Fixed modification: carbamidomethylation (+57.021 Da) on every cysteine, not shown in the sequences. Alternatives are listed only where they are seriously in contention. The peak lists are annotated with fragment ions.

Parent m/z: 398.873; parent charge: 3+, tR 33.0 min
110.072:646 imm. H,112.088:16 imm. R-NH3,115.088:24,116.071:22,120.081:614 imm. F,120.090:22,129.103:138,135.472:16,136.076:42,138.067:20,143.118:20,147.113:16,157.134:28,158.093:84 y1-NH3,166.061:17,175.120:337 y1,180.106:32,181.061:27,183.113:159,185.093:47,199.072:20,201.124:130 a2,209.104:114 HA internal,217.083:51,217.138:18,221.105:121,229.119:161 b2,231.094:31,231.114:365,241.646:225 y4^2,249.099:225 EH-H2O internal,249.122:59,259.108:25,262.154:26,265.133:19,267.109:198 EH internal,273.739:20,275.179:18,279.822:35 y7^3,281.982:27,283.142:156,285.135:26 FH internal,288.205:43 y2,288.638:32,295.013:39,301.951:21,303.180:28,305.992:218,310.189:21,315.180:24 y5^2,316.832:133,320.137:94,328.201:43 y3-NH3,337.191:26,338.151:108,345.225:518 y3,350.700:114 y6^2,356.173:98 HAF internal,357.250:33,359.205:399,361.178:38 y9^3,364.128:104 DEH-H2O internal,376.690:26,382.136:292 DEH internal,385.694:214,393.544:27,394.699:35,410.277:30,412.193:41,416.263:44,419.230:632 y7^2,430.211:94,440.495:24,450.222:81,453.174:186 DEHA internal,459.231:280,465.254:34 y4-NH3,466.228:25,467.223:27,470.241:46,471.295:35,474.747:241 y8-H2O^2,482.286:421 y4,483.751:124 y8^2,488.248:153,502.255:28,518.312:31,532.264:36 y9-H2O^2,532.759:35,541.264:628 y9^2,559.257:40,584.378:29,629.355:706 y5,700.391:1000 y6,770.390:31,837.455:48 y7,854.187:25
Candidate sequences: {"LDEHAFHGLR": 0.99}
Molecular formula: C53H79N17O15; Matched intensity: 66%; Cleavages seen: 9 of 9; Source protein: Amphoterin-induced protein 3 (AMIGO3, Q86WK7); Protein's organism: Homo sapiens; Residues the ladder does not order: none

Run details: Organism: Homo sapiens. Ion dissociation was performed by HCD.